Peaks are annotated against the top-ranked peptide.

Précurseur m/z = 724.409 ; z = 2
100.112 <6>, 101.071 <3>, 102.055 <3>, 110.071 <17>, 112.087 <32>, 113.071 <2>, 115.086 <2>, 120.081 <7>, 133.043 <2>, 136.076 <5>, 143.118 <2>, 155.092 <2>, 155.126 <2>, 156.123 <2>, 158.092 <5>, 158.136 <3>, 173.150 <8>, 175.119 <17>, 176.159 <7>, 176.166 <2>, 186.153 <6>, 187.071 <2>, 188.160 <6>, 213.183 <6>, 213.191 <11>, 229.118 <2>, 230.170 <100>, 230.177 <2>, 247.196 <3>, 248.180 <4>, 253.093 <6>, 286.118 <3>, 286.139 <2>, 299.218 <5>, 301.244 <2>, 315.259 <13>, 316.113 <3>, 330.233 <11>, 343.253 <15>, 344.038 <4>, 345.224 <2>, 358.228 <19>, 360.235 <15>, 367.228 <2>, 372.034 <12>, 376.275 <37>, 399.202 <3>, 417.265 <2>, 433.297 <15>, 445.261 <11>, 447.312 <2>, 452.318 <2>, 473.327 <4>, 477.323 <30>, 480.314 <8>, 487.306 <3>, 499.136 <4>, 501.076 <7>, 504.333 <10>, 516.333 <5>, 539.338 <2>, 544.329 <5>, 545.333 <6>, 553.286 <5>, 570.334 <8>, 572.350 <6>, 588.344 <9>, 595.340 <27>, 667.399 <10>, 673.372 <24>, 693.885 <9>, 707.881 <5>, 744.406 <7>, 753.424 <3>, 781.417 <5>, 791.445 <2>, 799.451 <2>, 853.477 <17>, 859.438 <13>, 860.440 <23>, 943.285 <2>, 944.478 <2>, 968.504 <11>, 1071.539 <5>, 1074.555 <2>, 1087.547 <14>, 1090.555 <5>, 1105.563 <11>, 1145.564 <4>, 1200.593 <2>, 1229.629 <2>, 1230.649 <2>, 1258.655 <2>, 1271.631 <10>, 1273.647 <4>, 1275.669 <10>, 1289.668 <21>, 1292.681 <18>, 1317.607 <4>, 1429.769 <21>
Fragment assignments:
376.275  y(1)
504.333  y(2)
667.399  y(3)
853.477  y(4)
968.504  y(5)
1105.563  y(6)
553.286  y(6)^2
343.253  b(1)
480.314  b(2)
595.340  b(3)
781.417  b(4)
944.478  b(5)
487.306  y(2)-NH3
1087.547  y(6)-H2O
315.259  a(1)
452.318  a(2)
753.424  a(4)
101.071  imm(Q)
110.071  imm(H)
136.076  imm(Y)
230.170  tag ion
Peptide candidates:
1. [TMT6plex]-IHDWYQK[TMT6plex], probability 99%
Mods: a TMT 6/10/11-plex tag on the N-terminus and a TMT 6/10/11-plex tag on K7 | Formula: C63[13C]8H104N14[15N]2O16 | Protein match: Keratin, type I cytoskeletal 15 (KRT15, P19012) | Observed mass: 1446.803 Da | Order not shown by the fragments: none

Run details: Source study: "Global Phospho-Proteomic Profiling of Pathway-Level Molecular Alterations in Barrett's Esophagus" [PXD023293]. Sampled organism(s): Homo sapiens. Experimental condition: material: esophageal biopsy; multiplexed: Barrett's esophagus, paired adjacent normal and non-Barrett's control biopsies. The sample was digested using trypsin. The measurements were made on Q Exactive HF-X. Fragments with a clear isotope pattern were recalculated as singly charged ions.